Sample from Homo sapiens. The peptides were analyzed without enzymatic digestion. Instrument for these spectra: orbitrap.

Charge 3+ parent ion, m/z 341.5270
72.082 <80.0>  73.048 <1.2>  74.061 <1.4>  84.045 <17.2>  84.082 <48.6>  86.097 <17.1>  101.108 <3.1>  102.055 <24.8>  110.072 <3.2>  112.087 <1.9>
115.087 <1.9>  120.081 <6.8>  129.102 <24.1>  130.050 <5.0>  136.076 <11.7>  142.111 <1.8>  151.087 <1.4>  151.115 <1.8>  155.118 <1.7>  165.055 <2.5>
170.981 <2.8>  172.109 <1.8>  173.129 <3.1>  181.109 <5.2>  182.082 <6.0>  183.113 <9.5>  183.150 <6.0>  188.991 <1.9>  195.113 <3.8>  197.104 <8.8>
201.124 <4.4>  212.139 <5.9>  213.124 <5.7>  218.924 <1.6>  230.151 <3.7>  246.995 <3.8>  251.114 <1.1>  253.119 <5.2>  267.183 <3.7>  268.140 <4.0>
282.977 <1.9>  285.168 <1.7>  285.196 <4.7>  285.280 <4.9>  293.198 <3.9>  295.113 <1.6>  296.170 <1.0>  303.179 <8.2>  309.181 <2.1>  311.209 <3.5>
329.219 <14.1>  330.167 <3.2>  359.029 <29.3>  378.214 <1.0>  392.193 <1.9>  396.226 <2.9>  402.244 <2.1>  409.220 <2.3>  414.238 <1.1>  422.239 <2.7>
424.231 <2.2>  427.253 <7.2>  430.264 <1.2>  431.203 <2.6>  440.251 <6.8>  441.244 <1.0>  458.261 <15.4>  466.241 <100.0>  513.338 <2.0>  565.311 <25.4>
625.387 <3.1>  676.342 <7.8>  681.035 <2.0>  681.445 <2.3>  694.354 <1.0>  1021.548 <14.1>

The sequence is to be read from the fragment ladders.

At charge 3+, a precursor m/z of 341.5270 gives a neutral mass of 1021.559 Da.

y ladder, starting at 19.018 for water plus a proton, read from the C-terminus:
y1 182.082: +163.064 = Y
y2 253.119: +71.037 = A
y3 409.220: +156.101 = R
y4 466.241: +57.021 = G
y5 565.311: +99.070 = V
y6 694.354: +129.043 = E
Beyond the last y ion, up to the whole peptide (MH+): 328.21 = a gap (residues unknown)

b series read N-terminus first; origin at a proton (1.007):
b2 230.151: +229.144 = a gap consistent with K + T
b3 329.219: +99.068 = V
b4 458.261: +129.042 = E

Combined: <229.144>VEVGRAY. These steps give only the mass of each gap.

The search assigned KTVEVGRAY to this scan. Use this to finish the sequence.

The gap of 229.144 is KT, calculated 229.143.
Total: 1021.556 Da calculated, 1021.559 Da from the precursor.

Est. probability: 0.99
Peak labels: 72.082 Imm-V; 74.061 Imm-T; 84.045 Imm-E-H2O; 84.082 Imm-K-NH3; 101.108 a1; 102.055 Imm-E; 112.087 Imm-R-NH3; 136.076 Imm-Y; 173.129 internal TV-CO; 182.082 y1; 183.113 internal TV-H2O; 201.124 internal TV; 212.139 b2-H2O; 213.124 b2-NH3; 230.151 b2; 253.119 y2; 285.168 internal GRA; 311.209 b3-H2O; 329.219 b3; 330.167 internal TVE; 392.193 y3-NH3; 409.220 y3; 430.264 a4; 440.251 b4-H2O; 458.261 b4; 466.241 y4; 565.311 y5; 676.342 y6-H2O; 694.354 y6